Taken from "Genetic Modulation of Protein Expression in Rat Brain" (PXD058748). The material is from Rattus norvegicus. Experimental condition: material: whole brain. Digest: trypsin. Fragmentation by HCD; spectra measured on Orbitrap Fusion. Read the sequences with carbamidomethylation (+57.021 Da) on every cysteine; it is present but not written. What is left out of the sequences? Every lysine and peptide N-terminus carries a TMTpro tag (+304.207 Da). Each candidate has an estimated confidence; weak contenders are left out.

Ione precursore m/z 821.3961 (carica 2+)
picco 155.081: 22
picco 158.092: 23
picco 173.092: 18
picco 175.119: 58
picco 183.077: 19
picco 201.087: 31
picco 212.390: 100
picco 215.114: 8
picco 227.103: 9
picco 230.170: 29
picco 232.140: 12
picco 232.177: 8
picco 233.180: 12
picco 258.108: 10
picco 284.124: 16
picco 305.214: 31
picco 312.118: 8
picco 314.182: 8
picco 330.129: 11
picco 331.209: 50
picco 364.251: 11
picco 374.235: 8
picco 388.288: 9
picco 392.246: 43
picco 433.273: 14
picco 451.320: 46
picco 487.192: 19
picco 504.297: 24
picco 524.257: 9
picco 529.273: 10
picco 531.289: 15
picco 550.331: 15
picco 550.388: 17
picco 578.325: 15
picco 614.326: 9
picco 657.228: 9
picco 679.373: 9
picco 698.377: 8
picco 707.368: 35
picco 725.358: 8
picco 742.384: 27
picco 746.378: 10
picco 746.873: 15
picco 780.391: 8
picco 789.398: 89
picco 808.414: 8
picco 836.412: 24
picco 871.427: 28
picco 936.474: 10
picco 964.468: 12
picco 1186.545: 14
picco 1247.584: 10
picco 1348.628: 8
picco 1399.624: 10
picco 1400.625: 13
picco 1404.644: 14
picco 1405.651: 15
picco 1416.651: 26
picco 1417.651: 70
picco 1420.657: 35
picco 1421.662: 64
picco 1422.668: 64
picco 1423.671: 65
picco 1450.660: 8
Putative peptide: SWEEQM(ox)AEVGR
Confidence: confident, 99%
Mods: oxidation on M6
Precursor error: -0.8 ppm
Intensity explained: 39%
Bond coverage: 9 of 10
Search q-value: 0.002
Measured neutral mass: 1640.778 Da
Residues whose order the peaks leave open: A7-E8
Labelled peaks: 789.398: precursor-CH4SO(2+) | 175.119: y1 | 331.209: y3 | 392.246: b1 | 707.368: b3 | 305.214: intact tag | 871.427: y8-CH4SO | 742.384: y7-CH4SO | 836.412: b4 | 158.092: y1-NH3 | 578.325: b2 | 531.289: y5 | 550.331: a2 | 1186.545: y10-CH4SO | 232.140: y2 | 964.468: b5 | 364.251: a1 | 1247.584: b8-CH4SO | 936.474: a5 | 614.326: y6-CH4SO | 679.373: a3 | 808.414: a4 | 314.182: y3-NH3 | 215.114: y2-NH3 | 1450.660: b10-NH3